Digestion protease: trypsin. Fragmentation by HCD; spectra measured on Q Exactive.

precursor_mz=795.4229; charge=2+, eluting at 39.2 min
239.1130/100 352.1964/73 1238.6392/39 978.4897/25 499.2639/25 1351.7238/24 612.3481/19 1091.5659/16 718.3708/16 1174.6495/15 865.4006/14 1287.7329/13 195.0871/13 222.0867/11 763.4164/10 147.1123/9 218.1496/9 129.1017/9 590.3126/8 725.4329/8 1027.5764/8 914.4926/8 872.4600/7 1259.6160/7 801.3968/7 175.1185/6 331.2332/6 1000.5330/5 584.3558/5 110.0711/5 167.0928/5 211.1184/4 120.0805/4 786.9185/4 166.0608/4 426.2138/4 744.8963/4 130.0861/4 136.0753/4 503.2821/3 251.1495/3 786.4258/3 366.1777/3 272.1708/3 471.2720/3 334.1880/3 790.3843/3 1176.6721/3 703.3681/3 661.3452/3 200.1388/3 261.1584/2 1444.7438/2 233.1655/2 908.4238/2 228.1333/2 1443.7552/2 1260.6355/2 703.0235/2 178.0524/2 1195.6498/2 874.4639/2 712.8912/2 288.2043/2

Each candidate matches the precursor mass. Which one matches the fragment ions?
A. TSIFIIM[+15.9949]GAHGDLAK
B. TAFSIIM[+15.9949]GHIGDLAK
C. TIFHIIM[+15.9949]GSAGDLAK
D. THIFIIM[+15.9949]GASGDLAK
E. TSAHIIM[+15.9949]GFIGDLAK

Which one? D, THIFIIM[+15.9949]GASGDLAK. b and y ions matched to peaks: 7 for A, 7 for B, 16 for C, 21 for D and 7 for E.

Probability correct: 0.99
Ions assigned:
mz,ion
110.0711,imm. H
120.0805,imm. F
129.1017,y1-H2O
130.0861,y1-NH3
147.1123,y1
200.1388,y2-H2O
211.1184,a2
218.1496,y2
233.1655,int(IF-CO)
239.1130,b2
251.1495,int(HI)
261.1584,int(IF)
331.2332,y3
334.1880,b3-H2O
352.1964,b3
471.2720,a4
499.2639,b4
503.2821,y5
584.3558,a5
590.3126,y6
612.3481,b5
661.3452,y7
712.8912,y14-CH4SO++
718.3708,y8
725.4329,b6
744.8963,y14++
763.4164,p-CH4SO++
865.4006,y9
872.4600,b7
914.4926,y10-CH4SO
978.4897,y10
1000.5330,b9
1027.5764,y11-CH4SO
1091.5659,y11
1174.6495,y12-CH4SO
1238.6392,y12
1259.6160,b12
1287.7329,y13-CH4SO
1351.7238,y13